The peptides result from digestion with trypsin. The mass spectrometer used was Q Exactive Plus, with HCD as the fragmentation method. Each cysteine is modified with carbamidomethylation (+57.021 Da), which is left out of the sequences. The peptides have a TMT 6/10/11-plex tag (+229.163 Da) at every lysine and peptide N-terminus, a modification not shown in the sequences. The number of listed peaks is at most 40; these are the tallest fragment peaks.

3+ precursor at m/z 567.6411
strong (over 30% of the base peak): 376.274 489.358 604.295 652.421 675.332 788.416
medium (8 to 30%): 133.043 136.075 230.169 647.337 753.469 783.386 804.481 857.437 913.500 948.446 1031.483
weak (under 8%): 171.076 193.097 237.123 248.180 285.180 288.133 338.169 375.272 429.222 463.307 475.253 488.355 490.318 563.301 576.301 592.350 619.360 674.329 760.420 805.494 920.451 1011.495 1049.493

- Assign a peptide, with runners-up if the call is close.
  MGGEALCTYIK
ID confidence: 99%

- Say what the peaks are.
  675.332 -> b5; 489.358 -> y2; 376.274 -> y1; 788.416 -> b6; 604.295 -> b4; 652.421 -> y3; 753.469 -> y4; 136.075 -> immonium Y; 133.043 -> immonium C(cam); 230.169 -> intact tag; 913.500 -> y5; 647.337 -> a5; 1031.483 -> b8-H2O; 948.446 -> b7; 760.420 -> a6; 1049.493 -> b8; 576.301 -> a4; 920.451 -> a7; 475.253 -> b3

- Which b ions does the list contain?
  b3, b4, b5, b6, b7 and b8.